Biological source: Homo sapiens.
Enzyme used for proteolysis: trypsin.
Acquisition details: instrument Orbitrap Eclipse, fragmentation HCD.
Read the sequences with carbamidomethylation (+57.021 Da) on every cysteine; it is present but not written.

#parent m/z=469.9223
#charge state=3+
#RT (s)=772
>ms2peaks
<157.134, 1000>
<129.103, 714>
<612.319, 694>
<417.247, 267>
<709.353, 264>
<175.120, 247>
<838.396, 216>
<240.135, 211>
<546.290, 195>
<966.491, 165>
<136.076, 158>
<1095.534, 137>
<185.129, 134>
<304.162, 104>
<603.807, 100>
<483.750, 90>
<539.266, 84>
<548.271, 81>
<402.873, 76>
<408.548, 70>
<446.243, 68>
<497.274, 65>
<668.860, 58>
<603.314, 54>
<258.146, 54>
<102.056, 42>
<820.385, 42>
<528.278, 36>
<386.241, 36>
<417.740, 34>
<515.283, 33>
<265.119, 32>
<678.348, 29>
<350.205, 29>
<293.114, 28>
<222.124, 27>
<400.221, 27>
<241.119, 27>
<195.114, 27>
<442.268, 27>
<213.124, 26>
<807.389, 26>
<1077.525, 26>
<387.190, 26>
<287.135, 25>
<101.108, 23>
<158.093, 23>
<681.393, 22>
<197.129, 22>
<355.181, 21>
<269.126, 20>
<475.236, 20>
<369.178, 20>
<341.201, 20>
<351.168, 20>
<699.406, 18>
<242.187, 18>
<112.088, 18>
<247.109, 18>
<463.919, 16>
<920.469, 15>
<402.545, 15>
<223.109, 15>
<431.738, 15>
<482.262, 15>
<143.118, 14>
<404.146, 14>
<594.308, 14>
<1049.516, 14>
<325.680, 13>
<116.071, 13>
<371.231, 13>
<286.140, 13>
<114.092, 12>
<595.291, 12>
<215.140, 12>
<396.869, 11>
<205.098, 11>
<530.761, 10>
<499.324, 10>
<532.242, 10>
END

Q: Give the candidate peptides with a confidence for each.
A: AIKEKEYEIER, firm

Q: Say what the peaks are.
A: 101.108 = immonium K | 102.056 = immonium E | 112.088 = immonium R-NH3 | 136.076 = immonium Y | 157.134 = a2 | 158.093 = y1-NH3 | 175.120 = y1 | 185.129 = b2 | 213.124 = b4-NH3++ | 240.135 = int KE-H2O | 242.187 = int IK | 258.146 = int KE | 265.119 = int EY-CO | 287.135 = y2-NH3 | 293.114 = int EY | 304.162 = y2 | 341.201 = b6-H2O++ | 350.205 = b6++ | 355.181 = y5++ | 369.178 = int EKE-H2O | 371.231 = int IKE | 386.241 = int KEK | 387.190 = int EKE | 400.221 = y3-NH3 | 408.548 = y9+++ | 417.247 = y3 | 431.738 = b7++ | 442.268 = b4 | 446.243 = y10+++ | 463.919 = precursor-H2O+++ | 475.236 = y7-NH3++ | 483.750 = y7++ | 499.324 = int IKEK | 515.283 = int KEKE | 528.278 = y4-H2O | 539.266 = y8-H2O++ | 546.290 = y4 | 548.271 = y8++ | 603.314 = y9-H2O++ | 603.807 = y9-NH3++ | 612.319 = y9++ | 668.860 = y10++ | 681.393 = b6-H2O | 699.406 = b6 | 709.353 = y5 | 820.385 = y6-H2O | 838.396 = y6 | 966.491 = y7 | 1077.525 = y8-H2O | 1095.534 = y8